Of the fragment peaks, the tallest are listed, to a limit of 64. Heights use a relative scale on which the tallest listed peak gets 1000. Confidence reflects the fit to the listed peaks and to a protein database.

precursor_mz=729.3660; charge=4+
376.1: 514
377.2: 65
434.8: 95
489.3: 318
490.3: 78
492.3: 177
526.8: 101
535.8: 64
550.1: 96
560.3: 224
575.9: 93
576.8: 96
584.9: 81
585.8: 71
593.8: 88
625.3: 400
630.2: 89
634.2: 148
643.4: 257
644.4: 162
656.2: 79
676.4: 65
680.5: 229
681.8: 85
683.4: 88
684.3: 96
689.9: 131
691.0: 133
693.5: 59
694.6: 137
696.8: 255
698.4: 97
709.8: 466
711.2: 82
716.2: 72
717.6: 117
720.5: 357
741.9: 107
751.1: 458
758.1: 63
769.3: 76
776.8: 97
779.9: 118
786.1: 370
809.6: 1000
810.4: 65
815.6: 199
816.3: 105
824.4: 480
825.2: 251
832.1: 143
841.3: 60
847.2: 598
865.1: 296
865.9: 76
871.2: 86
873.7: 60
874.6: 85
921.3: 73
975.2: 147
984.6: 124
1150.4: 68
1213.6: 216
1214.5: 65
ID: none found
Observed mass: 2913.435 Da

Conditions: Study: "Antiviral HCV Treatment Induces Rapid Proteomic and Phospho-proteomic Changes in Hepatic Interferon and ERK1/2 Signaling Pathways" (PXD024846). The sample was taken from Homo sapiens. Sample conditions: material: liver biopsy; clinical group: chronic hepatitis C virus infection; treatment: before and after direct-acting antiviral therapy mixed in TMT plex. The mass spectrometer was Orbitrap Fusion. Fragment tolerance: 0.5 m/z.